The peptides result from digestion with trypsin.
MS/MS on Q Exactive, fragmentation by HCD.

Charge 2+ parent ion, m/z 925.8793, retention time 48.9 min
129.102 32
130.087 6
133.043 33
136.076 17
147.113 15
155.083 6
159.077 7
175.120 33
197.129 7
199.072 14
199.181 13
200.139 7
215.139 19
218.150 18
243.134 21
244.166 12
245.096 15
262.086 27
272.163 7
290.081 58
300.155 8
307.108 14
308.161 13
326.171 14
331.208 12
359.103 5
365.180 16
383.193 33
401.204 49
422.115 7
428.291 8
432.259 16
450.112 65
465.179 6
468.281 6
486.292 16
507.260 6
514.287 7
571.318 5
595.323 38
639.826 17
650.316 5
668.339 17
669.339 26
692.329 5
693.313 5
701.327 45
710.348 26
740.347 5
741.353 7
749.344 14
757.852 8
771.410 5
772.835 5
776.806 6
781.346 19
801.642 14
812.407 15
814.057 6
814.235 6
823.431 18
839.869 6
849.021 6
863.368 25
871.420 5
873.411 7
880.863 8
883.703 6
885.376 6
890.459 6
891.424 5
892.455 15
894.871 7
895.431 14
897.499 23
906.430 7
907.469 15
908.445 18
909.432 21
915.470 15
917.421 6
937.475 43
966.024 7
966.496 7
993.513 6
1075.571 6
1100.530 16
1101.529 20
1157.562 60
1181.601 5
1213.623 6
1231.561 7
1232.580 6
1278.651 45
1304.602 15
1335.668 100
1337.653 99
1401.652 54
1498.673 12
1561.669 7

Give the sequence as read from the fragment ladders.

At charge 2+, a precursor m/z of 925.8793 gives a neutral mass of 1849.744 Da.

y series read C-terminus first; origin at water plus a proton (19.018):
y1 175.120: +156.102 = R
y? 331.208: +156.088 = a gap (could be R, or G + V, in either order)
y? 432.259: +101.051 = T
y? 595.323: +163.064 = Y
y? 710.348: +115.025 = D
y? 823.431: +113.083 = L/I
y? 937.475: +114.044 = N
y? 1100.530: +163.055 = Y
y? 1157.562: +57.032 = G
y? 1304.602: +147.040 = M(+15.99)
y? 1401.652: +97.050 = P
y? 1561.669: +160.017 = C(+57.02)
Remaining mass between the last y ion and MH+: 289.08 = a gap (could be C(+57.02) + E, in either order)

For the b series, read from the N-terminus and start from a proton (1.007):
b2 290.081: +289.074 = a gap (could be C(+57.02) + E, in either order)
b3 450.112: +160.031 = C(+57.02)

Result: <gap 289.074>C(cam)PM(ox)GYNLDYT<gap 156.088>R, incomplete where a mass is shown. L stands for leucine or isoleucine, which have the same mass.

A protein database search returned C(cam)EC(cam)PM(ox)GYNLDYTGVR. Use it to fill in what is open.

C(cam)E weighs 289.073, for the gap of 289.074.
GV weighs 156.090, for the gap of 156.088.
Calculated mass 1849.743 Da; observed 1849.744 Da.

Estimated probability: 99%
Identified fragments: 133.043 -> a1, 136.076 -> immonium Y, 175.120 -> y1, 262.086 -> a2, 290.081 -> b2, 331.208 -> y3, 422.115 -> a3, 432.259 -> y4, 450.112 -> b3, 465.179 -> PM(ox)GY internal, 595.323 -> y5, 692.329 -> y6-H2O, 693.313 -> y6-NH3, 701.327 -> y12^2, 710.348 -> y6, 749.344 -> y13-CH4SO^2, 772.835 -> y13-NH3^2, 781.346 -> y13^2, 823.431 -> y7, 937.475 -> y8, 1100.530 -> y9, 1101.529 -> y9 M+1, 1157.562 -> y10, 1304.602 -> y11, 1337.653 -> y12-CH4SO, 1401.652 -> y12, 1561.669 -> y13
Probable second peptide in the scan: EITGIGPSTTTETETIAK (2+, m/z 924.98): 147.113 -> y1, 218.150 -> y2, 243.134 -> b2, 401.204 -> b4, 514.287 -> b5, 993.513 -> y9, 1278.651 -> y12, 1335.668 -> y13